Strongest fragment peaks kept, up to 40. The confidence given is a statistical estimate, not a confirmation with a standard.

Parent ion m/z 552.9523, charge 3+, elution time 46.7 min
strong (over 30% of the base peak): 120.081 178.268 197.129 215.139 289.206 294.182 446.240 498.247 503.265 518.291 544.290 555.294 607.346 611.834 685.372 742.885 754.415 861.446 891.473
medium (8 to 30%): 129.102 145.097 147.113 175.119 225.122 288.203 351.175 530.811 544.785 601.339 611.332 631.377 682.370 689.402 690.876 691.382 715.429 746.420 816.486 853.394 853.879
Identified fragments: 120.081 imm. F, 145.097 a2, 175.119 y1, 555.294 y10^2+, 611.332 y5, 611.834 y11^2+, 682.370 y6, 685.372 y12^2+, 742.885 y13^2+
Candidate: ATDFIDQALAHKNGR
P(correct): 0.99
PTMs: none; Monoisotopic mass: 1655.8380 Da; Precursor error: -1.7 ppm; Intensity explained: 24%; Protein: Dual specificity protein phosphatase 3 (Dusp3, Q9D7X3); Position in protein: 105-119; Protein's organism: Mus musculus; Measured neutral mass: 1655.835 Da

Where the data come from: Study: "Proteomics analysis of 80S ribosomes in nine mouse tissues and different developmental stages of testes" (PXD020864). Organism of origin: Mus musculus. The sample: material: brain; time: adult; extract: 80S ribosome (monosome) proteins. The protease used was trypsin. Instrument: Orbitrap Fusion Lumos; fragmentation: HCD.